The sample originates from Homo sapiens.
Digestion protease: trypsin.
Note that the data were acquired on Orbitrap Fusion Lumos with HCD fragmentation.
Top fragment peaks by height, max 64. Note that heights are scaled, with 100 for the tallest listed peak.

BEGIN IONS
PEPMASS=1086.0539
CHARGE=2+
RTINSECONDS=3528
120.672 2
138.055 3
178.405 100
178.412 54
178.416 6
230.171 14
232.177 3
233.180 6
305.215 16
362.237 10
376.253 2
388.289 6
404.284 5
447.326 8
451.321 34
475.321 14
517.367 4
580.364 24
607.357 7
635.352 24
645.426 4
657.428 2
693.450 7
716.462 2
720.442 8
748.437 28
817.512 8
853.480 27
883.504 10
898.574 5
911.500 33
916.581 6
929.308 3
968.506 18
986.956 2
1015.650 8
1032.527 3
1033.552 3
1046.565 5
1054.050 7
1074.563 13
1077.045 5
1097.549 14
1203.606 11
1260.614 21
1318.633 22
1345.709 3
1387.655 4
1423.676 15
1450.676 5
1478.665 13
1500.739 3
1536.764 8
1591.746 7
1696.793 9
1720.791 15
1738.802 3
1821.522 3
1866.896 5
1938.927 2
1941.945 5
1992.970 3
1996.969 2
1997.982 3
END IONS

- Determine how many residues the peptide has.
  It has 12 residues.

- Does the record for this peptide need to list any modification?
  Yes, record a TMTpro tag on the N-terminus, carbamidomethylation on C3, carbamidomethylation on C9 and a TMTpro tag on K12.

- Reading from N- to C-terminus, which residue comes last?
  K, lysine.

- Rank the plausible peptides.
  (+304.21)-GLC(+57.02)LYYEDC(+57.02)IEK(+304.21)
Certainty: 99%

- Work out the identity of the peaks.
  y1 451.321 | y2 580.364 | y3 693.450 | y4 853.480 | y5 968.506 | y6 1097.549 | y7 1260.614 | y8 1423.676 | y9 1536.764 | y10 1696.793 | b1 362.237 | b2 475.321 | b3 635.352 | b4 748.437 | b5 911.500 | b6 1074.563 | b7 1203.606 | b8 1318.633 | b9 1478.665 | b10 1591.746 | b11 1720.791 | a2 447.326 | a3 607.357 | a4 720.442 | a5 883.504 | a6 1046.565 | a9 1450.676 | parent-H2O^2 1077.045 | whole tag 305.215

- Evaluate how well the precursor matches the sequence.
  The calculated m/z comes out at 1086.0541, for an error of -0.1 ppm.